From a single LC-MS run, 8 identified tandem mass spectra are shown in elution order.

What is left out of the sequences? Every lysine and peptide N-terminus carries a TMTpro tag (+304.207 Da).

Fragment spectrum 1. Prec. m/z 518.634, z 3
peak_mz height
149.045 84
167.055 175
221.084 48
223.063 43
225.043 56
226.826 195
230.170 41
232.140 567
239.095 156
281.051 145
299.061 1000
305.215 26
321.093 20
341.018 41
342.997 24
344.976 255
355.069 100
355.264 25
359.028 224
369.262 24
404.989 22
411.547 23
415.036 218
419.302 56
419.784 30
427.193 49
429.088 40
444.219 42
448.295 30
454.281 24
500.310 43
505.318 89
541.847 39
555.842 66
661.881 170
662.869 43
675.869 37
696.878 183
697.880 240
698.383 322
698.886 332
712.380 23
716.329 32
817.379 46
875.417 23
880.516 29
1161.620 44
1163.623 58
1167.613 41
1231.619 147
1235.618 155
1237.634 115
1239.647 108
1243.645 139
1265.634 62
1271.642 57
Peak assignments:
232.140,y2
661.881,b7++
505.318,b4++
555.842,b5++
427.193,y4-NH3
817.379,y8
444.219,y4
716.329,y7
448.295,b3++
419.784,b2++
305.215,cleaved tag
369.262,b1++
Candidate: KTGNTPDGR (confidence 99%)

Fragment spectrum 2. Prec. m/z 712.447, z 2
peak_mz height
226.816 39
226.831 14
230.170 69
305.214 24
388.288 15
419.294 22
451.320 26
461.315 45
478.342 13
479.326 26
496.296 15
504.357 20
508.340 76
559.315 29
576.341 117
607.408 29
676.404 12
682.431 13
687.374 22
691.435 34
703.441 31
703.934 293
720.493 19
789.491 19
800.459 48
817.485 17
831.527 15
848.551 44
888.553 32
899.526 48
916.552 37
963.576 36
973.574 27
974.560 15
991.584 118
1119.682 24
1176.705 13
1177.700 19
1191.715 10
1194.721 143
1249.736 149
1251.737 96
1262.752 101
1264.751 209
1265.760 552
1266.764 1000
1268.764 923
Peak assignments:
703.934,p-NH3++
576.341,b2
508.340,y2
800.459,b4-NH3
899.526,b5-NH3
461.315,b1
848.551,y5
916.552,b5
963.576,y6
888.553,a5
703.441,p-H2O++
607.408,y3
559.315,b2-NH3
973.574,b6
451.320,y1
305.214,cleaved tag
687.374,b3-NH3
789.491,a4
720.493,y4
817.485,b4
831.527,y5-NH3
676.404,a3
Candidate: RDQLVGK (confidence 99%)

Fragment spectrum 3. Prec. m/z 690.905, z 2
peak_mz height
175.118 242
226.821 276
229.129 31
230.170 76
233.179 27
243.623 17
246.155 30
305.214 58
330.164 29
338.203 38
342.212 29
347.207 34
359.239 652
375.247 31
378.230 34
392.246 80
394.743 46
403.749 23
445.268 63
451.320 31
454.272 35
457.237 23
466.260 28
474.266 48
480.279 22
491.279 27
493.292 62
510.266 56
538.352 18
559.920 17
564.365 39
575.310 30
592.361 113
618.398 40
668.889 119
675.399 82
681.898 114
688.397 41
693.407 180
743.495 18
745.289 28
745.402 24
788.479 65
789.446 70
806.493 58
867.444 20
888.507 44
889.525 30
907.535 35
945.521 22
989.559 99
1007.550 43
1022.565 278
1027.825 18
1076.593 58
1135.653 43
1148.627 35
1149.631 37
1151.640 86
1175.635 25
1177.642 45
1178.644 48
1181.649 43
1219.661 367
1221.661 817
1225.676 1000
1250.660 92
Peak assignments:
359.239,y3
1022.565,b7
175.118,y1
693.407,b4
681.898,p-H2O++
592.361,b3
989.559,y9
675.399,b4-H2O
392.246,b1
789.446,y7
788.479,b5-H2O
493.292,b2
806.493,b5
305.214,cleaved tag
474.266,y4
888.507,y8
1135.653,b8
688.397,y6
564.365,a3
907.535,b6
229.129,y2-NH3
575.310,y5
889.525,b6-H2O
246.155,y2
342.212,y3-NH3
330.164,int. ITD
457.237,y4-NH3
Candidate: STVTITDLAR (confidence 99%)

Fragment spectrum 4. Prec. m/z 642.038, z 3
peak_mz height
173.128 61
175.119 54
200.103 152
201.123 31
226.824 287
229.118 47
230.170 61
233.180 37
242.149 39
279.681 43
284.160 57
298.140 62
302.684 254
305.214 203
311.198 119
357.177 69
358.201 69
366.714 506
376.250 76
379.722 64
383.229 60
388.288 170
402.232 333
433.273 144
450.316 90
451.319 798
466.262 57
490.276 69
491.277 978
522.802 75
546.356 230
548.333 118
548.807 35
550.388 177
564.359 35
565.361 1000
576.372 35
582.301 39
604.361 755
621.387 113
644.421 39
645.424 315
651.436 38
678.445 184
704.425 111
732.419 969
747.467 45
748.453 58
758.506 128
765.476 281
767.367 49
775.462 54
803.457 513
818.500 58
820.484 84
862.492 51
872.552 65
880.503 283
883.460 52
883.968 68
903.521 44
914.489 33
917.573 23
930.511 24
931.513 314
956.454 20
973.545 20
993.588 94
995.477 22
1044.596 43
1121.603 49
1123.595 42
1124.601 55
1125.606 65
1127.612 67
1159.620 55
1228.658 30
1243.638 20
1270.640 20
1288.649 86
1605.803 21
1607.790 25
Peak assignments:
565.361,y2
491.277,b2
732.419,b4
451.319,y1
604.361,b3
803.457,b5
931.513,b6
880.503,y5
765.476,y4
305.214,cleaved tag
678.445,y3
200.103,int. QA
548.333,y2-NH3
704.425,a4
993.588,y6
376.250,b1
357.177,int. DLQ
173.128,int. SL-CO
748.453,y4-NH3
1159.620,b8
775.462,a5
862.492,y5-H2O
229.118,int. DL
747.467,y4-H2O
903.521,a6
1044.596,b7
242.149,int. LQ
576.372,a3
914.489,b6-NH3
201.123,int. SL
Candidate: ADLQAQLDSLNK (confidence 99%)

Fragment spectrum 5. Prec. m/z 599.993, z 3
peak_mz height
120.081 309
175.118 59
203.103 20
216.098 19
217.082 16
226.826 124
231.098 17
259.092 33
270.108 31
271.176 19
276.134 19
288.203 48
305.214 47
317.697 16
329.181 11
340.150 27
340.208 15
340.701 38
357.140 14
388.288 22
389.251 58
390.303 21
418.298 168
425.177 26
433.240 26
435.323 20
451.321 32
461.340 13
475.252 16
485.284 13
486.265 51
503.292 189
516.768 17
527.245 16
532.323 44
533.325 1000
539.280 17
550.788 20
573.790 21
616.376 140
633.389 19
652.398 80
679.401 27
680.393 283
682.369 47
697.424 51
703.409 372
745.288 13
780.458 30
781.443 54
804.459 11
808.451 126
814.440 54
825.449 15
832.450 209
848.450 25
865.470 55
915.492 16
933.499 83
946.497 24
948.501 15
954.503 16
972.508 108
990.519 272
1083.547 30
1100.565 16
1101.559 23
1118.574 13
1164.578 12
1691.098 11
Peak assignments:
533.325,b2
703.409,y6
120.081,F immonium
680.393,b3
990.519,y9
832.450,y7
503.292,y4
418.298,b1
616.376,y5
808.451,b4
972.508,y9-H2O
933.499,y8
652.398,a3
175.118,y1
389.251,y3
865.470,b5
814.440,y7-H2O
486.265,y4-NH3
288.203,y2
305.214,cleaved tag
780.458,a4
848.450,b5-NH3
1101.559,y10-NH3
390.303,a1
203.103,int. TE-CO
550.788,y10-H2O++
271.176,y2-NH3
276.134,int. FQ
216.098,int. NT
231.098,int. TE
217.082,int. ES
915.492,y8-H2O
1100.565,y10-H2O
948.501,b6-H2O
1118.574,y10
485.284,y4-H2O
1164.578,b8-H2O
329.181,int. LNT
Candidate: LDFQGTESLNTLR (confidence 99%)

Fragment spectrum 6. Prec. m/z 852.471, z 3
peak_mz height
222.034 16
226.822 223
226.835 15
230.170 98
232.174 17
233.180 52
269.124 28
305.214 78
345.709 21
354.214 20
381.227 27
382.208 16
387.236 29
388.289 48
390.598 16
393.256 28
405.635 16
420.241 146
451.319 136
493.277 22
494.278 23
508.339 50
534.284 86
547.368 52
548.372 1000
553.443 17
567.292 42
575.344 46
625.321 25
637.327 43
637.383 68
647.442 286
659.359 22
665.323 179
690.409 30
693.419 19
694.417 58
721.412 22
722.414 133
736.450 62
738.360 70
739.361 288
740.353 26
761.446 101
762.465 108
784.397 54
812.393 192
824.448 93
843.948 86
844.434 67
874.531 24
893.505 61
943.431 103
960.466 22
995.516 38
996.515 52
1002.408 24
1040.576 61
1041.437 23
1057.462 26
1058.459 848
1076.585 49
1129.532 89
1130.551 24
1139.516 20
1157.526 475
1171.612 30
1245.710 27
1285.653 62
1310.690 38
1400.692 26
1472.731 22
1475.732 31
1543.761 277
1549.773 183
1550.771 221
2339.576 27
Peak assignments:
451.319,y1
761.446,b5
305.214,cleaved tag
637.383,y3
736.450,y4
508.339,y2
1076.585,b8
1310.690,b10
690.409,b4
1245.710,y9
874.531,b6
Candidate: LNSAAISDYAPNGLQVEGK (confidence 90%)
Probable co-eluting peptide: DNMFMDVPK, charge 2, m/z 852.95; its peaks: b2 534.284, y2 548.372, y3 647.442, b3 665.323, y4 762.465, b4 812.393, y5 893.505, b5 943.431, y6 1040.576, b6 1058.459, b7 1157.526, y7 1171.612, y8 1285.653

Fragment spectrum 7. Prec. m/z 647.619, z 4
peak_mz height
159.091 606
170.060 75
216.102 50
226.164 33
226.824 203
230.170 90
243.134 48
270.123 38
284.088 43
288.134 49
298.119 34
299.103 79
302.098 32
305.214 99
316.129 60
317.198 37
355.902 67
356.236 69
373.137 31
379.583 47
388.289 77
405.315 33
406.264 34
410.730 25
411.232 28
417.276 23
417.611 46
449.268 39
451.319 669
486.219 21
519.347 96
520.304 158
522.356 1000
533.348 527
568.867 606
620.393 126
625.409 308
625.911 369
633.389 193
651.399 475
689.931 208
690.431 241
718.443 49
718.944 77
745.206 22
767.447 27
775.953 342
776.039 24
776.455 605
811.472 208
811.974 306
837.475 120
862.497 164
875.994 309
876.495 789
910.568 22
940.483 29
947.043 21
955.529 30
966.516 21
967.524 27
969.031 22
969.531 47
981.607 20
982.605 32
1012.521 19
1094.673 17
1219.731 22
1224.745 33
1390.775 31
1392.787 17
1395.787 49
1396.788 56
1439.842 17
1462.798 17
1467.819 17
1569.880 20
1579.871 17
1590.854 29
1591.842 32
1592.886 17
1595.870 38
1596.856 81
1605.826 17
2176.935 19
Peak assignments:
522.356,y2
451.319,y1
159.091,W immonium
568.867,b6++
776.455,b10++ M+1
533.348,b5++
651.399,y3
625.911,b7++ M+1
775.953,b10++
875.994,b12++
625.409,b7++
811.974,b11++ M+1
690.431,b8++ M+1
811.472,b11++
689.931,b8++
633.389,b4
520.304,b3
837.475,y4
305.214,cleaved tag
718.944,b9++ M+1
316.129,int. EW
718.443,b9++
288.134,int. EW-CO
243.134,int. LE
969.531,y12-NH3++
284.088,int. EGD-H2O
449.268,b2
317.198,y3-H2O++
298.119,int. EW-H2O
226.164,y1++
302.098,int. EGD
373.137,int. EGDA
767.447,b10-NH3++
410.730,y4-NH3++
969.031,b13++
966.516,y5
Candidate: GSALKALEGDAEWEAK (confidence 99%)

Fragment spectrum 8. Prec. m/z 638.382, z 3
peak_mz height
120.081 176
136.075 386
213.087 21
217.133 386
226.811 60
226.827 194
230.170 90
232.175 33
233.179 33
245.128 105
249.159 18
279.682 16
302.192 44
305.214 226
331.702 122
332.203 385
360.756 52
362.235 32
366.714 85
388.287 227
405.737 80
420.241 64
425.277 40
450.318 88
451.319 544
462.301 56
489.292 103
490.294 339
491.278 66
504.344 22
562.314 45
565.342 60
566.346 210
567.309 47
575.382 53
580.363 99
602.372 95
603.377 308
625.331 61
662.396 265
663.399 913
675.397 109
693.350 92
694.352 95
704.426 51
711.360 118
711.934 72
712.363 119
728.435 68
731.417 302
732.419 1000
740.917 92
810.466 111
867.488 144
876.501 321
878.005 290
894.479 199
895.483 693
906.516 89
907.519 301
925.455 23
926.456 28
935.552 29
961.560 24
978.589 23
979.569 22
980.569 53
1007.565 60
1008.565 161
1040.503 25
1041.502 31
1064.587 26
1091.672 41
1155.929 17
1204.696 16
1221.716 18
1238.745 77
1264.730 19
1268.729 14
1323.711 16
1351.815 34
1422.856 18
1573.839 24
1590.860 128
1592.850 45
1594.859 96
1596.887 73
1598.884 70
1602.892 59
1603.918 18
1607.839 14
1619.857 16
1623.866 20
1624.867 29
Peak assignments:
451.319,y1
305.214,cleaved tag
120.081,F immonium
675.397,b4
1238.745,y7
711.934,y9++
491.278,b2
360.756,y3++
562.314,b3
1091.672,y6
425.277,y4++
1351.815,y8
935.552,b6
1064.587,b7
961.560,y5-NH3
978.589,y5
1422.856,y9
1221.716,y7-NH3
Candidate: ADAIFIEELRK (confidence 90%)
Probable co-eluting peptide: GQIEYIPFPDK, charge 3, m/z 639.03; its peaks: b2 490.294, y2 566.346, b3 603.377, y3 663.399, b4 732.419, y4 810.466, b5 895.483, y5 907.519, b6 1008.565

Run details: Protease used: trypsin. Acquisition was done on Orbitrap Fusion Lumos.